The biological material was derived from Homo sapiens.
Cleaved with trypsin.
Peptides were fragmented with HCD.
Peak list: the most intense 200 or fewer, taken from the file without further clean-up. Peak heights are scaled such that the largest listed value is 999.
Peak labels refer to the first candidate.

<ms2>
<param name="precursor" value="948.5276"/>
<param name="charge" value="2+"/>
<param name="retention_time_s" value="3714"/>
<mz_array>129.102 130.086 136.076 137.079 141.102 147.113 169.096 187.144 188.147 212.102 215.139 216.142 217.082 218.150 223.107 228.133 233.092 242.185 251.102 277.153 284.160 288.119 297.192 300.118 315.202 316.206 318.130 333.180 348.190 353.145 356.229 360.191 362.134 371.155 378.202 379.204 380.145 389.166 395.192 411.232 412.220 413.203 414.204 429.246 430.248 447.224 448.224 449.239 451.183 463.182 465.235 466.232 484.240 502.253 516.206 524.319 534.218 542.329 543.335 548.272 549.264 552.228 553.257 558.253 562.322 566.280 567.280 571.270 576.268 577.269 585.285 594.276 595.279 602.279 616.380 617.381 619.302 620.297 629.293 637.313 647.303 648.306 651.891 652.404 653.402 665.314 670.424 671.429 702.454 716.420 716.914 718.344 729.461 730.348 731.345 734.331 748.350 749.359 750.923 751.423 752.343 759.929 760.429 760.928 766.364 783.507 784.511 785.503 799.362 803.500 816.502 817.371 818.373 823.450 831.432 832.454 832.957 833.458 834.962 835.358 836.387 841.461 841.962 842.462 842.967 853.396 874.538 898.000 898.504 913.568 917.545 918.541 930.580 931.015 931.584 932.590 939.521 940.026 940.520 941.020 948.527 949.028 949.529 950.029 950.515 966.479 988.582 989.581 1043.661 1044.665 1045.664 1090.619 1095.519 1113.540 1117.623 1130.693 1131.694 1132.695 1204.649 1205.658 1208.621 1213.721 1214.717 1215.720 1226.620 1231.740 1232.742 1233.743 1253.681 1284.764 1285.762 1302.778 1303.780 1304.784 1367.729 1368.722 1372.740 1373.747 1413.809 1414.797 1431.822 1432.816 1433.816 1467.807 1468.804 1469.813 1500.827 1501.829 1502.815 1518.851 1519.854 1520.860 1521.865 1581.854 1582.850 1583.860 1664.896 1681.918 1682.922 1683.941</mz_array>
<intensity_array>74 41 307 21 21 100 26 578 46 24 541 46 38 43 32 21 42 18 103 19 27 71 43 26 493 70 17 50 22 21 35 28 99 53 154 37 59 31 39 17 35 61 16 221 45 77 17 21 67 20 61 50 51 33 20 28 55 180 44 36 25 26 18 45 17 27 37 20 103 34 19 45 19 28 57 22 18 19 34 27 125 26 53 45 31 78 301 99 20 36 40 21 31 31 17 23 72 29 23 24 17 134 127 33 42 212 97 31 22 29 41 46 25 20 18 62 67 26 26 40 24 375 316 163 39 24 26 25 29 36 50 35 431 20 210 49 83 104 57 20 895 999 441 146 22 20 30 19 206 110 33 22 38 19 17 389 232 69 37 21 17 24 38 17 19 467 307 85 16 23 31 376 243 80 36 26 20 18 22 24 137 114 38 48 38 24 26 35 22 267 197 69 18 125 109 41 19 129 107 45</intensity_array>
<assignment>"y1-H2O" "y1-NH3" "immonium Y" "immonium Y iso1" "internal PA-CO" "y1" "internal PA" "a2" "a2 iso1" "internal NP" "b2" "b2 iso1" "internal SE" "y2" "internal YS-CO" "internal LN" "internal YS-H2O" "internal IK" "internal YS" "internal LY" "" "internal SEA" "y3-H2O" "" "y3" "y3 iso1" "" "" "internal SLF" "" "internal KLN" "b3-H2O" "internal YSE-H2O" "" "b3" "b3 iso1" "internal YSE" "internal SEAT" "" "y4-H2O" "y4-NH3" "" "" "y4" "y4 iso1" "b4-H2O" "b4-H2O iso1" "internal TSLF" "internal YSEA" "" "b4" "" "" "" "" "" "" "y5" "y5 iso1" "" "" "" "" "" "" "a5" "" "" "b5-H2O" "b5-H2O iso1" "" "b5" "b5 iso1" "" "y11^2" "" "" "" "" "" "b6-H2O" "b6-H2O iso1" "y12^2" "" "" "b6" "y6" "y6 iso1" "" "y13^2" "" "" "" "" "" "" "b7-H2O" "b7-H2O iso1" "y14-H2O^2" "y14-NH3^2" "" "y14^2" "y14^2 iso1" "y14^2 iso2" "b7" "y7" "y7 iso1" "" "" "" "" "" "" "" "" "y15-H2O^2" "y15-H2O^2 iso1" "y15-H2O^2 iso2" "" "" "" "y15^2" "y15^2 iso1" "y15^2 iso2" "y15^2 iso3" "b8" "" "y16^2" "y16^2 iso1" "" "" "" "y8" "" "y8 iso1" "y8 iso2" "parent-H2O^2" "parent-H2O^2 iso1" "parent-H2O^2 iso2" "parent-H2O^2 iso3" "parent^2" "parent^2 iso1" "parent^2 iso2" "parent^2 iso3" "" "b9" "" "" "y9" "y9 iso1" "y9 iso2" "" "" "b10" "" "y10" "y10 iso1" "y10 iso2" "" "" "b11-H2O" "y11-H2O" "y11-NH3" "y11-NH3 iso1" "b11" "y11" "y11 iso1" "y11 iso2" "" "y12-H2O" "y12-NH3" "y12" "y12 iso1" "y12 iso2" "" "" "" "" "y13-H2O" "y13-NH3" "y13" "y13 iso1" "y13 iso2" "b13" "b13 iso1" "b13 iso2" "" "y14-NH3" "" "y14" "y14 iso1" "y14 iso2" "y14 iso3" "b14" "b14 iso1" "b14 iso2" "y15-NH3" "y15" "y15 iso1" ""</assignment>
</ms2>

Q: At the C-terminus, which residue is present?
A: It is lysine (K).

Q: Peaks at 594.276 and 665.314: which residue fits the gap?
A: Observed difference: 71.038. Matching residue: alanine (A). Residue mass: 71.037.

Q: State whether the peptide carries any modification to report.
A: No modifications to list.

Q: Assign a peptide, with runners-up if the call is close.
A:
#1 TLYSEATSLFIKLNPAK (99%)

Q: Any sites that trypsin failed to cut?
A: No cut occurred after K12, so the count is 1.

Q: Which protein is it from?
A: Acyl-coenzyme A thioesterase THEM4 (THEM4, Q5T1C6), residues 221 to 237.